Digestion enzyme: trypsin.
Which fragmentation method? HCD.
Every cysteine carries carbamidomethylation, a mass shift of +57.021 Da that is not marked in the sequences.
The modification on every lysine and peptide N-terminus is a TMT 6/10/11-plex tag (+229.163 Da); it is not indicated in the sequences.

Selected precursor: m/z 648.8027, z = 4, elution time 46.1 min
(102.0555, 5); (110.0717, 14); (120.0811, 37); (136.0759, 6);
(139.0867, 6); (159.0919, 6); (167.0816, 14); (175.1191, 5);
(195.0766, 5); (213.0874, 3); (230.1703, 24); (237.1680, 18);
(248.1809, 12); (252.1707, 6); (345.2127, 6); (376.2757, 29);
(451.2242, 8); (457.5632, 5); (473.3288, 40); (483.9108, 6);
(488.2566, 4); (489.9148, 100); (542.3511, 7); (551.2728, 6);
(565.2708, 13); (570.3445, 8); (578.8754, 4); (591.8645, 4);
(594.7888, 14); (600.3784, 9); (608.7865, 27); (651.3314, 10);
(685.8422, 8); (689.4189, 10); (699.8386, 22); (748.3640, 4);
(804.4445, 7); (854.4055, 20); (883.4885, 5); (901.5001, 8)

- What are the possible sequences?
  EECPRPMSIS[+79.9663]PPDFS[+79.9663]PK
Certainty: near certain

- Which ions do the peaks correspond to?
  102.0555: imm E
120.0811: imm F
213.0874: PD internal
230.1703: tag ion
237.1680: y2^2
345.2127: y4-98^2
376.2757: y1
451.2242: b5^2
473.3288: y2
488.2566: b2
542.3511: y3-98
565.2708: b7^2
608.7865: b8^2
689.4189: y4-98
699.8386: b10-98^2
748.3640: b11-98^2
804.4445: y5-98
854.4055: b13-98^2
901.5001: y6-98

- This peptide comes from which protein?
  Microtubule-associated protein 1B (Map1b, P14873), residues 1607 to 1623.

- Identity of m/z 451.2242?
  m/z 451.2242, ion b5^2, the first 5 residues (EECPR), charge 2+.

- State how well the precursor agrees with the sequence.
  Compared with the calculated m/z (648.7975), the error amounts to +8.0 ppm.

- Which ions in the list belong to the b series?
  b2, b5, b7 and b8.